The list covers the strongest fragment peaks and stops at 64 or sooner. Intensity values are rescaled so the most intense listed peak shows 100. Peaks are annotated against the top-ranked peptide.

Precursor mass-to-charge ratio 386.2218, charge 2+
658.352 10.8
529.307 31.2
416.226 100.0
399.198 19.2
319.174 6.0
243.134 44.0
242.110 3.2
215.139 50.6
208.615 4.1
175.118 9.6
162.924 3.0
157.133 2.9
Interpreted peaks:
* 175.118 = y1
* 319.174 = y3
* 416.226 = y4
* 208.615 = y4(2+)
* 529.307 = y5
* 658.352 = y6
* 243.134 = b2
* 399.198 = y4-17
* 215.139 = a2
Proposed sequence: LEIPGSR
ID confidence: 99%
PTMs: none
Calculated mass: 770.4287 Da
Mass error: +0.5 ppm
Share of listed intensity explained: 97%
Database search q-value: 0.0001
Order not shown by the fragments: G5-S6

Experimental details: Sample origin: Homo sapiens. Experimental condition: strain: HepG2; material: cell lysate; extract: anti-Flag pull-down; time: 24 h after adenovirus. Proteolysis: trypsin. Acquisition details: instrument Orbitrap Fusion, fragmentation HCD.